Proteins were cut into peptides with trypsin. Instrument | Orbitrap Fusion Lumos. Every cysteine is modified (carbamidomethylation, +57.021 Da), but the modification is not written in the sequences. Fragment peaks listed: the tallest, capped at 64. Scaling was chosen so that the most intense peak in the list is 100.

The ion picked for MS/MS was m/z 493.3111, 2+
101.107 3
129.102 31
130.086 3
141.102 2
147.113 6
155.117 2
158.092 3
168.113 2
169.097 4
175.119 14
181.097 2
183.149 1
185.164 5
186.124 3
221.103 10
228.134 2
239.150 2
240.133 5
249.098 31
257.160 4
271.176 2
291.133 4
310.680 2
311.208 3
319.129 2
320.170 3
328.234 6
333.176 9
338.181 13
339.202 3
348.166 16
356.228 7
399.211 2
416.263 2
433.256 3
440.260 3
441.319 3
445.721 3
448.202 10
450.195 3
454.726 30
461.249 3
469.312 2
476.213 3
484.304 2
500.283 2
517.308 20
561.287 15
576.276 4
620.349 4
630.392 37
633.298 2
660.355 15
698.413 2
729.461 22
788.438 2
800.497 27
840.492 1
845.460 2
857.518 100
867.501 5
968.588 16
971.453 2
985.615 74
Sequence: KGAVITQIR
Match probability: 99%
Chemical formula: C43H80N14O12; Share of listed intensity explained: 57%; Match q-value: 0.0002; Precursor neutral mass: 984.608 Da; Order not fixed by the main ion series: none
Assignments:
857.518: y8
985.615: parent
630.392: y5
800.497: y7
729.461: y6
517.308: y4
175.119: y1
356.228: b4
328.234: a4
240.133: b3-NH3
257.160: b3
169.097: b2-NH3
186.124: b2
158.092: y1-NH3
441.319: a5
101.107: a1
339.202: b4-NH3
416.263: y3
469.312: b5
484.304: parent-H2O(2+)
239.150: b3-H2O
271.176: y2-NH3
228.134: int. GAV
698.413: b7
168.113: b2-H2O
500.283: y4-NH3
840.492: y8-NH3